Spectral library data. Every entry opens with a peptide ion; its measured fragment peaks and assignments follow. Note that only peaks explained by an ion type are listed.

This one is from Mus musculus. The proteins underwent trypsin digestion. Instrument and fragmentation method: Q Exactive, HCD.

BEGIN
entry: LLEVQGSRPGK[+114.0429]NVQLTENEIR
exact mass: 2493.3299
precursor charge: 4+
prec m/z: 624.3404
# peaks
> 1101.595:90 "y9"
> 1070.066:106 "y18(2+)"
> 1020.532:454 "y17(2+)"
> 1012.014:187 "y17-NH3(2+)"
> 1002.521:476 "y8"
> 985.500:47 "y8-NH3"
> 956.504:689 "y16(2+)"
> 947.982:112 "y16-NH3(2+)"
> 884.479:47 "y14(2+)"
> 874.462:609 "y7"
> 806.425:117 "y13(2+)"
> 761.378:719 "y6"
> 713.719:47 "y18(3+)"
> 660.331:302 "y5"
> 610.332:57 "internal PGK[+114.0429]NV"
> 531.290:180 "y4"
> 511.264:103 "internal PGK[+114.0429]N"
> 492.759:93 "y8-H2O(2+)"
> 357.177:90 "internal EVQ"
> 356.218:149 "b3"
> 339.165:99 "internal EVQ-H2O"
> 288.203:197 "y2"
> 243.134:218 "internal LE"
> 229.117:62 "internal EV"
> 228.134:102 "internal VQ"
> 227.175:404 "b2"
> 215.139:118 "internal LT"
> 211.107:160 "internal EV-H2O"
> 201.123:391 "internal EV-CO"
> 199.180:1000 "a2"
> 175.119:119 "y1"
END
Match confidence: 99%

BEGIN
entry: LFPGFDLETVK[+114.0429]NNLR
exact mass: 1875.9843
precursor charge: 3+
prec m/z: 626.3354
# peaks
> 1200.669:136 "y9"
> 1087.579:496 "y8"
> 958.547:471 "y7"
> 857.488:228 "y6"
> 808.919:633 "y13(2+)"
> 800.422:85 "y13-H2O(2+) iso1"
> 799.919:80 "y13-H2O(2+)"
> 758.429:666 "y5"
> 659.300:93 "internal PGFDLE"
> 530.259:74 "internal PGFDL"
> 516.288:513 "y4"
> 417.177:554 "internal PGFD"
> 402.244:130 "y3"
> 379.715:94 "y5(2+)"
> 320.122:68 "internal GFD"
> 302.148:96 "internal FPG"
> 261.159:127 "b2"
> 233.165:1000 "a2"
> 201.124:63 "internal TV"
> 175.119:254 "y1"
> 155.081:254 "internal PG"
END
Match confidence: 99%

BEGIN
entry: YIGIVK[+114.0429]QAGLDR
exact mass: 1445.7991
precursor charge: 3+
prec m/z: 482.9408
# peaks
> 1000.552:134 "y8"
> 983.519:21 "y8-NH3"
> 901.486:234 "y7"
> 659.347:370 "y6"
> 641.336:30 "y6-H2O"
> 585.833:79 "y10(2+)"
> 557.323:39 "y9(2+)"
> 541.307:25 "internal VK[+114.0429]QA"
> 531.289:374 "y5"
> 512.321:49 "internal GIVK[+114.0429]"
> 500.781:205 "y8(2+)"
> 492.268:38 "y8-NH3(2+)"
> 470.274:30 "internal VK[+114.0429]Q"
> 460.251:317 "y4"
> 451.245:175 "y7(2+)"
> 442.733:13 "y7-NH3(2+)"
> 442.241:33 "y4-H2O"
> 403.231:29 "y3"
> 371.203:59 "internal K[+114.0429]Q"
> 342.214:47 "internal VK[+114.0429]"
> 334.176:74 "b3"
> 290.145:57 "y2"
> 284.196:27 "internal IGI"
> 277.154:123 "b2"
> 273.119:23 "y2-NH3"
> 270.181:61 "internal GIV"
> 249.160:904 "a2"
> 175.119:169 "y1"
> 171.113:201 "internal IG"
> 143.118:217 "internal IG-CO"
> 136.076:1000 "immonium Y"
END
Match confidence: 99%

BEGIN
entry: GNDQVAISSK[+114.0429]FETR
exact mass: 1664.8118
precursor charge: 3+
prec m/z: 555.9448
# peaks
> 1152.607:280 "y9"
> 1081.560:234 "y8"
> 968.478:1000 "y7"
> 950.471:75 "y7-H2O"
> 881.446:228 "y6"
> 794.424:78 "y5"
> 576.803:101 "y9(2+)"
> 552.276:664 "y4"
> 541.288:105 "y8(2+)"
> 484.742:482 "y7(2+)"
> 441.227:71 "y6(2+)"
> 405.213:133 "y3"
> 398.130:121 "b4-NH3"
> 397.711:87 "y5(2+)"
> 343.160:89 "internal DQV"
> 299.171:76 "internal QVA"
> 287.099:214 "b3"
> 276.167:369 "y2"
> 270.074:91 "b3-NH3"
> 269.088:74 "b3-H2O"
> 175.119:475 "y1"
> 172.072:332 "b2"
> 155.045:200 "b2-NH3"
> 120.081:252 "immonium F"
END
Match confidence: 99%